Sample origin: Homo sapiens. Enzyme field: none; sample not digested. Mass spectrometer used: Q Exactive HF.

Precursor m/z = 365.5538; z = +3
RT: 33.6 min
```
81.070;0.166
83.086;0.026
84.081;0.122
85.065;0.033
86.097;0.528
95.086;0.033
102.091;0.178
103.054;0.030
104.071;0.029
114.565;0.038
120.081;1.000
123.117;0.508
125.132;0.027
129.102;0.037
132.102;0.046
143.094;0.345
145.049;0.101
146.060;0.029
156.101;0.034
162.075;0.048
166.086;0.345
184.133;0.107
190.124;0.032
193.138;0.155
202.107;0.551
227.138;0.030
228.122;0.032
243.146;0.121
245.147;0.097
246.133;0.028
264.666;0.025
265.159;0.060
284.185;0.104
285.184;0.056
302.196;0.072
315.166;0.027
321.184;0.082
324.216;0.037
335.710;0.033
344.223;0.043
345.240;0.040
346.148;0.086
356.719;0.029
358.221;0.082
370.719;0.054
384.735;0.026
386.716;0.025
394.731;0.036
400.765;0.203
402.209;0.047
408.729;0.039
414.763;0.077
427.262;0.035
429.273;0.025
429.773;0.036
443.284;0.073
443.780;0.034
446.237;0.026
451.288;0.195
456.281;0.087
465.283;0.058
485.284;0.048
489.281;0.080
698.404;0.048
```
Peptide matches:
- LARRFALTF 0.90
PTMs: none | Chemical formula: C52H83N15O11 | Error: -0.1 ppm | Backbone bonds with an ion: 3 of 8 | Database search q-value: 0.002 | Observed mass: 1093.640 Da
Ions assigned: 120.081: Imm-F | 86.097: Imm-L/I | 166.086: y1 | 456.281: b8-H2O++ | 358.221: b6++ | 414.763: b7++ | 465.283: b8++ | 698.404: b6-NH3